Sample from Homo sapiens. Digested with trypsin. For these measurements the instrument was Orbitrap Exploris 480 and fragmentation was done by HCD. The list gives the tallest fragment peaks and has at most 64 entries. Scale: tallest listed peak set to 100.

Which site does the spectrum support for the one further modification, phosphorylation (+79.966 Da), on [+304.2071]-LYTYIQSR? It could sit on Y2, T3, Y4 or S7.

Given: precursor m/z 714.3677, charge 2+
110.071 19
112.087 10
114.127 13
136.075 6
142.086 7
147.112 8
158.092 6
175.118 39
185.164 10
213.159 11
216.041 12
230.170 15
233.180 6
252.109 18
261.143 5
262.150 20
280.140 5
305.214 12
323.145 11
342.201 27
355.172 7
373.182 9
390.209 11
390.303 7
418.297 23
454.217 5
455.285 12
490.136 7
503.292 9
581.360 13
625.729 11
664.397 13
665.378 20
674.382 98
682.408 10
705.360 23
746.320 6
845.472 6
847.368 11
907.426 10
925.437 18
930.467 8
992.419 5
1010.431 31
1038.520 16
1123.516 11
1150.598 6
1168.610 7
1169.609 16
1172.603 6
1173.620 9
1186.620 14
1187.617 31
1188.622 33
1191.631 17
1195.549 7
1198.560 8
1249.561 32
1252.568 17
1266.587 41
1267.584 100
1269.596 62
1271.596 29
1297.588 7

The assignment to Y4 agrees with b_3 at 682.408 and y_5 at 746.320, while the assignment to T3 does not. Fits Y4, not Y2: b_2 at 581.360, b_3 at 682.408 and y_6 at 847.368. Putting the modification on Y4 matches y_2 at 262.150, b_4 at 925.437 and b_5 at 1038.520; putting it on S7 does not. Site = Y4; peptide = [+304.2071]-LYTY[+79.9663]IQSR.

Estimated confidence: very high, 99%
Assigned peaks: 112.087 [imm. R-17], 136.075 [imm. Y], 158.092 [y_1-17], 175.118 [y_1], 216.041 [imm. Y(ph)], 262.150 [y_2], 305.214 [whole tag], 373.182 [y_3-17], 390.209 [y_3], 390.303 [a_1], 418.297 [b_1], 503.292 [y_4], 581.360 [b_2], 664.397 [b_3-18], 665.378 [prec-98^2+], 682.408 [b_3], 705.360 [prec-18^2+], 746.320 [y_5], 847.368 [y_6], 907.426 [b_4-18], 925.437 [b_4], 992.419 [y_7-18], 1010.431 [y_7], 1038.520 [b_5]